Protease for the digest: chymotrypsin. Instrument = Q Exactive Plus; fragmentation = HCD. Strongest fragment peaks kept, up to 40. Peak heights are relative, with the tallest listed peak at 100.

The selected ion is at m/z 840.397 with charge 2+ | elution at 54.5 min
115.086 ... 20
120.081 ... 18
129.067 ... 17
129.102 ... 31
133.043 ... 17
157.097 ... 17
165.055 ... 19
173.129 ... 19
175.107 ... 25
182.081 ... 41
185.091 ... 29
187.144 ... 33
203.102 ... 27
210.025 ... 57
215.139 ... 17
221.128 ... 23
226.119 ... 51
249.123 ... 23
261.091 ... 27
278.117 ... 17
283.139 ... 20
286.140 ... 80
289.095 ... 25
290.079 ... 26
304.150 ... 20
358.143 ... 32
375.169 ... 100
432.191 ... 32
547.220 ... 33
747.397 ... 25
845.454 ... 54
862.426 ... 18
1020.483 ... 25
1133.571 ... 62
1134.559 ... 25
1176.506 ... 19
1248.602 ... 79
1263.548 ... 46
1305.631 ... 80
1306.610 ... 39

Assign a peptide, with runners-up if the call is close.
TTTISSRDGTLDGPQM
Confidence in the match: confident

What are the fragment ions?
a2 = 175.107, b2-H2O = 185.091, int(TI-CO) = 187.144, b2 = 203.102, int(TI) = 215.139, int(PQ) = 226.119, y2-NH3 = 261.091, y2 = 278.117, int(GPQ) = 283.139, b3-H2O = 286.140, b3 = 304.150, y3-NH3 = 358.143, y3 = 375.169, y4 = 432.191, y5 = 547.220, b7 = 747.397, b8 = 862.426, b10 = 1020.483, b11 = 1133.571, b12 = 1248.602, y12 = 1263.548, b13 = 1305.631